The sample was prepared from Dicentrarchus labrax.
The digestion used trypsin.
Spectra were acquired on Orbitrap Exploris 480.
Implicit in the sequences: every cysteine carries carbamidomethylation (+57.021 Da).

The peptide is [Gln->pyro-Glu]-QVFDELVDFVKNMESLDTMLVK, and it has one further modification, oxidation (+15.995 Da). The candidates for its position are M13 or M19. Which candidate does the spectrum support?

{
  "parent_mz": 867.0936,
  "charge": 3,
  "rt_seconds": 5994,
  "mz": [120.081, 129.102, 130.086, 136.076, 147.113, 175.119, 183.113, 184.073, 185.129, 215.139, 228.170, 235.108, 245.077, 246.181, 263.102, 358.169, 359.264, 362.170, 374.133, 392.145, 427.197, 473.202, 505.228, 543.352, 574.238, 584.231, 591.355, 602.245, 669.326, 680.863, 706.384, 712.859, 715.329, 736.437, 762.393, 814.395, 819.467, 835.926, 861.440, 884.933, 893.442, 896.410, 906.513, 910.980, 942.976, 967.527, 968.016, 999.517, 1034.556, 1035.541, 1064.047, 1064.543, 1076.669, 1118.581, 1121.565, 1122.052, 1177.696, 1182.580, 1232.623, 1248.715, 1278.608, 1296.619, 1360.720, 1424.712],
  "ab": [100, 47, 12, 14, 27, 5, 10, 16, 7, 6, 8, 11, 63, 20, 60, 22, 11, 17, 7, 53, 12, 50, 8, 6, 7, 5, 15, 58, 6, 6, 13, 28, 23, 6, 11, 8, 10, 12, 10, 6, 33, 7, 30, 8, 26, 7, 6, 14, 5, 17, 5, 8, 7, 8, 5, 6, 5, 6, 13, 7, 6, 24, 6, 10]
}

M13 accounts for y5 at 591.355, y6 at 706.384 and y9 at 1035.541, which M19 cannot do. M13 is the site: [Gln->pyro-Glu]-QVFDELVDFVKNM[Oxidation]ESLDTMLVK.

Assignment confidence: 99%
Assigned peaks:
* 147.11 = y1
* 246.18 = y2
* 359.26 = y3
* 591.36 = y5
* 706.38 = y6
* 819.47 = y7
* 1035.54 = y9
* 1182.58 = y10
* 1296.62 = y11
* 1424.71 = y12
* 712.86 = y12^2
* 762.39 = y13^2
* 835.93 = y14^2
* 893.44 = y15^2
* 942.98 = y16^2
* 999.52 = y17^2
* 1064.05 = y18^2
* 473.20 = b4
* 602.25 = b5
* 715.33 = b6
* 814.40 = b7
* 129.10 = y1-H2O
* 130.09 = y1-NH3
* 228.17 = y2-H2O
* 1118.58 = y10-CH4SO
* 1232.62 = y11-CH4SO
* 1278.61 = y11-H2O
* 1360.72 = y12-CH4SO
* 680.86 = y12-CH4SO^2
* 861.44 = y15-CH4SO^2
* 884.93 = y15-NH3^2
* 910.98 = y16-CH4SO^2
* 584.23 = b5-H2O
* 183.11 = a2
* 235.11 = int(FD-CO)
* 245.08 = int(DE)
* 263.10 = int(FD)
* 362.17 = int(VFD)
* 374.13 = int(FDE-H2O)
* 392.15 = int(FDE)
* 505.23 = int(FDEL)
* 120.08 = imm(F)
* 1064.54 = y18^2+i